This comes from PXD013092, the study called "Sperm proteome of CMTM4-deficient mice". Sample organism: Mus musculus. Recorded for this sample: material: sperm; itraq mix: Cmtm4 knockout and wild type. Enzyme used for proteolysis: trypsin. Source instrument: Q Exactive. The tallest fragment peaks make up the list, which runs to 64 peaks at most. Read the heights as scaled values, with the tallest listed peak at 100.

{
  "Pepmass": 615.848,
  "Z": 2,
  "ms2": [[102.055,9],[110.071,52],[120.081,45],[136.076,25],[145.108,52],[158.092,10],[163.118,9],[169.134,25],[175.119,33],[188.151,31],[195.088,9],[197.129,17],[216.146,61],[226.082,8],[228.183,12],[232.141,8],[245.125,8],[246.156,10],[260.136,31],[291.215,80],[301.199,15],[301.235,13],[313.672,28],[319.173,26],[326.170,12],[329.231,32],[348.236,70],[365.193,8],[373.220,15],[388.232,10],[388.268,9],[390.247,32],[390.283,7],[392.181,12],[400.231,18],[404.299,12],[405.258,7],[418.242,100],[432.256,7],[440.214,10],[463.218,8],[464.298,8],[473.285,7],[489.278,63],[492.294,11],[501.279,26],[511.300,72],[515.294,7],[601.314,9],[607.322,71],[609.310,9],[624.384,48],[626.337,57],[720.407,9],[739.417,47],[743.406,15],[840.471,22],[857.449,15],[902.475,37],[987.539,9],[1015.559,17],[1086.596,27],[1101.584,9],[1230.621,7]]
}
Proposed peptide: [iTRAQ4plex]-AIYDIYGK[iTRAQ4plex]
Confidence: 0.90
Theoretical neutral mass: 1229.6900 Da
Explained intensity: 44%
Bonds covered: 7 of 7
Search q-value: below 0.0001
Organism: Mus musculus
Stretches of unproven order: none
Assignments:
mz,ion
291.215,y(1)
348.236,y(2)
511.300,y(3)
624.384,y(4)
739.417,y(5)
902.475,y(6)
1015.559,y(7)
216.146,b(1)
329.231,b(2)
492.294,b(3)
607.322,b(4)
720.407,b(5)
188.151,a(1)
301.235,a(2)
464.298,a(3)
392.181,int(IYD)
136.076,Imm-Y
145.108,tag ion